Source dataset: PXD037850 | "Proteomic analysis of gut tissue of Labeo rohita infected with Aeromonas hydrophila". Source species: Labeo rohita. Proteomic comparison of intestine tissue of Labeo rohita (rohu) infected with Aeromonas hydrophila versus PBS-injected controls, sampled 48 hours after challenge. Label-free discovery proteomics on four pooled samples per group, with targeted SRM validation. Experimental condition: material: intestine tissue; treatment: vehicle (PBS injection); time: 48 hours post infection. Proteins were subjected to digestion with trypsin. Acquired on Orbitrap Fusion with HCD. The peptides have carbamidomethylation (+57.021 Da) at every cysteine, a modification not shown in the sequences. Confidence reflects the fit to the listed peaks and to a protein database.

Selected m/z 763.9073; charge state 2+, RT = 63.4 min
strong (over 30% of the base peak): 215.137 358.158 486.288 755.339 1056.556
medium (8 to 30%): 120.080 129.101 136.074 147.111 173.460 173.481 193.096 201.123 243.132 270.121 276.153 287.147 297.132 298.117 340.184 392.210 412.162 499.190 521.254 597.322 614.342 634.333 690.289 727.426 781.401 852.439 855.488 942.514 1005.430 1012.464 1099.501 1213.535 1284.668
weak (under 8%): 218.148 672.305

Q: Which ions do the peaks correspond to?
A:
129.101	y1-H2O
147.111	y1
215.137	a2
243.132	b2
276.153	y2
340.184	int. PLE
358.158	b3
486.288	y4
597.322	y5-NH3
614.342	y5
727.426	y6
855.488	y7
942.514	y8
1056.556	y9
1284.668	y11

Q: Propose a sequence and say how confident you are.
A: LEDLNSQLQPLEK - 0.99